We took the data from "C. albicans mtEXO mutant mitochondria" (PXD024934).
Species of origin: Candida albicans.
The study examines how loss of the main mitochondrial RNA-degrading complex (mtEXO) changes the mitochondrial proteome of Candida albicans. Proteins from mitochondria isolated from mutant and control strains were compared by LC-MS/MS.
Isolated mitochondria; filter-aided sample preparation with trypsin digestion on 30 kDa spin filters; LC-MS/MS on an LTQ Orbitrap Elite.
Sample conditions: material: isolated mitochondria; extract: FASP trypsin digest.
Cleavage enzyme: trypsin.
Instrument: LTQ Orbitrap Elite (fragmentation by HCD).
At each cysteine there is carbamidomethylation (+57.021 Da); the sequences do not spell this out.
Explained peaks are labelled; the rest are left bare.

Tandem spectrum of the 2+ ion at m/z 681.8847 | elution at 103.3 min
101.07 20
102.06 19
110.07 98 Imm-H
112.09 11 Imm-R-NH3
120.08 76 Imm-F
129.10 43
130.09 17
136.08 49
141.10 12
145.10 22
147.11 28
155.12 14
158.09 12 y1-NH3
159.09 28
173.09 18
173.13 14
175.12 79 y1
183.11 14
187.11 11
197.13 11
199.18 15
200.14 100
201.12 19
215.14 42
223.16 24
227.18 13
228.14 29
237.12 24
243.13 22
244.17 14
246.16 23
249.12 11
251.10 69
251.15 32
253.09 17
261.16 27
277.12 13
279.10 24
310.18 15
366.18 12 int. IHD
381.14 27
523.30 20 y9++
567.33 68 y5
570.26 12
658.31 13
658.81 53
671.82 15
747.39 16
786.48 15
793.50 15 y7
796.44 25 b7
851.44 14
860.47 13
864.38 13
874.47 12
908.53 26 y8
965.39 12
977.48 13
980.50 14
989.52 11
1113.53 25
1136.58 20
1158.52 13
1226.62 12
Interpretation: FGIHDLLPPTPR (strong, 90%)
Mods: none | Molecular formula: C64H99N17O16 | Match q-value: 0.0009 | Protein: Mitochondrial 54S ribosomal protein YmL25 (CAALFM_CR10830CA, A0A1D8PUC5) | Position in protein: 79-90 | Taxon: Candida albicans | Observed mass: 1361.755 Da